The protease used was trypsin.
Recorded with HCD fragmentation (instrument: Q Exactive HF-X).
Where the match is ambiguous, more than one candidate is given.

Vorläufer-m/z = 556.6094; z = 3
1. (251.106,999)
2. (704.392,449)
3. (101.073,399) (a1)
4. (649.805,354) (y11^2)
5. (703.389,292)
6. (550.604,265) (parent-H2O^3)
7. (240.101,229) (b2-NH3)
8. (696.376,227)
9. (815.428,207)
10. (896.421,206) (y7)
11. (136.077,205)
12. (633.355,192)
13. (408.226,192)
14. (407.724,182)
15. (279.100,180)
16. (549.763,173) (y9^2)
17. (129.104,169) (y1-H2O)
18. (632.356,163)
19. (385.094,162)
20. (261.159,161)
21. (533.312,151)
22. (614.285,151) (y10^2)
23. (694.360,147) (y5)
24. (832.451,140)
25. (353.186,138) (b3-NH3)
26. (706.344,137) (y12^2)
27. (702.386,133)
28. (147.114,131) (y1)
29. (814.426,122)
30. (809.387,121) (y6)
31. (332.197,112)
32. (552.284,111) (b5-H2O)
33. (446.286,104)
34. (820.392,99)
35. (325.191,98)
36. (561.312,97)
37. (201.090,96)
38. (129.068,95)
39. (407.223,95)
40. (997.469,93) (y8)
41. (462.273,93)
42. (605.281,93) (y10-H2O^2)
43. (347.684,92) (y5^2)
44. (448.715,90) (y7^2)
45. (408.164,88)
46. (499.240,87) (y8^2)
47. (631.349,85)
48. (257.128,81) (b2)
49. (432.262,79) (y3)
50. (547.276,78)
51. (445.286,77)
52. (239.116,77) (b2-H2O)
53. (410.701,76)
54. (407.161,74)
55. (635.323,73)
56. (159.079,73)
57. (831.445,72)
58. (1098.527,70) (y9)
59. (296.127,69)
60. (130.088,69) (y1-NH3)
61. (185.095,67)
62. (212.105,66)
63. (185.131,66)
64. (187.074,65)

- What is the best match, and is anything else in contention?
  QQIAETTSDFDREK
Confidence in the match: very strong